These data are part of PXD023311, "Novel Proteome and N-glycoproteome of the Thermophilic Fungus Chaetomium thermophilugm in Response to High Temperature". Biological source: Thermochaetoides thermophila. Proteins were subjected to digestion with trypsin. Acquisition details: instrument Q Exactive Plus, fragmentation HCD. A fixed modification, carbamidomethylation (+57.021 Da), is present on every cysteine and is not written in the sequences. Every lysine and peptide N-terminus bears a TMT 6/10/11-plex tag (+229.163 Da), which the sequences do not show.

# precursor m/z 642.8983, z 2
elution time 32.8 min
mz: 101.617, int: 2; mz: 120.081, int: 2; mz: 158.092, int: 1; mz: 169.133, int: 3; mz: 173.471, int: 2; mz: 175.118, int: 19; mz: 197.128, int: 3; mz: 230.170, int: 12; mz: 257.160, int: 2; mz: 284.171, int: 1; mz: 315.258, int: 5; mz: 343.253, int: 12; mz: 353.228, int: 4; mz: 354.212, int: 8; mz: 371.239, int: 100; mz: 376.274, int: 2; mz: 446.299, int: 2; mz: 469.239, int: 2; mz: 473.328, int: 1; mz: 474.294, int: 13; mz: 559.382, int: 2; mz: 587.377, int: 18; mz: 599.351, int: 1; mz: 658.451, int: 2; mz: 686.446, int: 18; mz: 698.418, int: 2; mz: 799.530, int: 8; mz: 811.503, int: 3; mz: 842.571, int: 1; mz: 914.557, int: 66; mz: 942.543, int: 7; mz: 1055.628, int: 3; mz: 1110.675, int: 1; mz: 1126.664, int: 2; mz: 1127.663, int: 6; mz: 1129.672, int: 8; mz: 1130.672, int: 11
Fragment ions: 175.118 is y1 +R, 371.239 is y3 +PV, 599.351 is y5 +LD, 698.418 is y6 +V, 811.503 is y7 +L, 942.543 is y8 +M, 343.253 is b1 +L, 474.294 is b2 +M, 587.377 is b3 +L, 686.446 is b4 +V, 799.530 is b5 +L, 914.557 is b6 +D, 1110.675 is b8 +PV, 158.092 is y1-NH3, 257.160 is y2-NH3, 353.228 is y3-H2O, 354.212 is y3-NH3, 469.239 is y4-NH3, 315.258 is a1, 446.299 is a2, 559.382 is a3, 658.451 is a4, 169.133 is int PV-CO, 197.128 is int PV, 230.170 is tag ion
Peptide: LMLVLDPVR, probability 0.99
Elemental formula: C56[13C]4H106N13[15N]O14S | Calculated mass: 1283.7838 Da | Precursor mass error: -1.4 ppm | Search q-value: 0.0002 | From protein: glutamine--tRNA ligase (CTHT_0030930, G0S470) | Protein's organism: Chaetomium thermophilum | Measured neutral mass: 1283.782 Da | Stretches of unproven order: P7-V8